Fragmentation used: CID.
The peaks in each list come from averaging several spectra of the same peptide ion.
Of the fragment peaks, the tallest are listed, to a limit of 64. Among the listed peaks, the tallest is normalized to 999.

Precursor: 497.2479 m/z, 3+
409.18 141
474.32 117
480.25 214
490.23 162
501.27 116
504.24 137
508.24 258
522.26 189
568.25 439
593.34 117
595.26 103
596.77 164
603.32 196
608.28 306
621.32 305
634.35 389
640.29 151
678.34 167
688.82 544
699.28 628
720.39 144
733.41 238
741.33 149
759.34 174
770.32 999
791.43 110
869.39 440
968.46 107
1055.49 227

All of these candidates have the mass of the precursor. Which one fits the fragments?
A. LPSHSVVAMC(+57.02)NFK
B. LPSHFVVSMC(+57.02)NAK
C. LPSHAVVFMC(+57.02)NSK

LPSHSVVAMC(+57.02)NFK, labeled A. Series b and y, matched ions: 13 for A, 4 for B and 4 for C.

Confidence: 0.99
Peak labels: 409.18 internal-PSHS; 504.24 b5-H2O; 508.24 internal-PSHSV; 522.26 b5; 568.25 y4; 593.34 a6; 596.77 y10 2+; 603.32 b6-H2O; 621.32 b6; 640.29 y11 2+; 688.82 y12 2+; 699.28 y5; 720.39 b7; 770.32 y6; 791.43 b8; 869.39 y7; 968.46 y8; 1055.49 y9